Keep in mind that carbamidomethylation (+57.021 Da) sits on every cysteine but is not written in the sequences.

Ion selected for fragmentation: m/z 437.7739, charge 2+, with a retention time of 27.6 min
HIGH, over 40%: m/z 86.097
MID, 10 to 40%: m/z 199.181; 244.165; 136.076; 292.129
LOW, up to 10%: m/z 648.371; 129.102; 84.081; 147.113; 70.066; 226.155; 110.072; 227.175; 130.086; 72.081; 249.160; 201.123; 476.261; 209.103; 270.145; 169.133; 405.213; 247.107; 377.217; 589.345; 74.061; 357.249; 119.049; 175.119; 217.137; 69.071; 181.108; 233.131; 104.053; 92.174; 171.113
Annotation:
147.113	y1
244.165	y2
357.249	y3
648.371	y6
227.175	b2
129.102	y1-H2O
130.086	y1-NH3
226.155	y2-H2O
199.181	a2
171.113	int(IG)
292.129	int(GAY)
405.213	int(IGAY)
70.066	Imm-P
84.081	Imm-K-NH3
86.097	Imm-L/I
136.076	Imm-Y
First choice: LIGAYLPK (98%)
PTMs: none | Elemental formula: C43H71N9O10 | Calculated monoisotopic mass: 873.5324 Da | Cleavages seen: 4 of 7 | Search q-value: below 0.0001 | Organism: Aliivibrio salmonicida

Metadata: The material is from Aliivibrio salmonicida LFI1238. The study tests whether the fish pathogen Aliivibrio salmonicida LFI1238 can degrade and use chitin despite gene decay in its chitinolytic pathway. Proteomics was done on cultures grown on beta-chitin as the sole carbon source, split into supernatant, cell pellet and substrate-bound fractions, to detect the chitinase and lytic polysaccharide monooxygenases. Recorded for this sample: strain: LFI1238; medium: minimal medium with 1% beta-chitin as sole carbon source; time: mid-exponential phase. Cleavage enzyme: trypsin. For these measurements the instrument was Q Exactive and fragmentation was done by HCD.